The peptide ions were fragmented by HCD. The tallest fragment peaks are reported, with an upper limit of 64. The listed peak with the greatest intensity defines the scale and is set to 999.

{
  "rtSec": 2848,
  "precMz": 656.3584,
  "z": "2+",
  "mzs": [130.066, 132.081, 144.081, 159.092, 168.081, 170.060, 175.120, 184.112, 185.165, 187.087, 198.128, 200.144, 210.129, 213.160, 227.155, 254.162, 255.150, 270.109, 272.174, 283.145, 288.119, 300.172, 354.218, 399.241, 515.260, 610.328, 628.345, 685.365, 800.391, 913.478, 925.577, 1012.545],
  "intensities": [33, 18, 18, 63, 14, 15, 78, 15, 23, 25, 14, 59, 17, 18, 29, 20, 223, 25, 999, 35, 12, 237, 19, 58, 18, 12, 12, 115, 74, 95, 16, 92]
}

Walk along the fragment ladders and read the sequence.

The 2+ precursor at m/z 656.3584 corresponds to a neutral mass of 1310.702 Da.

The y-ion series, read from the C-terminus, with a start of 19.018 (water plus a proton):
y1 175.120: +156.102 = R
y2 272.174: +97.054 = P
y4 515.260: +243.086 = a gap, perhaps D + Q, or E + N, or G + W
y5 628.345: +113.085 = L/I
y6 685.365: +57.020 = G
y7 800.391: +115.026 = D
y8 913.478: +113.087 = L/I
y9 1012.545: +99.067 = V
Last y ion to MH+: 299.16 = a gap, perhaps L/I + W

b ions, from the N-terminus, starting at a proton (1.007):
b2 300.172: +299.165 = a gap, perhaps L/I + W
b3 399.241: +99.069 = V

That gives [gap 299.165]VLDGL[gap 243.086]PR; these steps do not settle the rest. L = Leu or Ile.

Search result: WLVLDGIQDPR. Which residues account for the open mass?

299.165 = WL (calculated 299.163)
243.086 = QD (calculated 243.086)
Whole peptide: calculated 1310.698 Da, measured 1310.702.

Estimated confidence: 0.99
Assignments:
159.092 imm. W
175.120 y1
185.165 LV-CO internal
213.160 LV internal
254.162 y2-H2O
255.150 y2-NH3
272.174 y2
300.172 b2
399.241 b3
515.260 y4
610.328 y5-H2O
628.345 y5
685.365 y6
800.391 y7
913.478 y8
1012.545 y9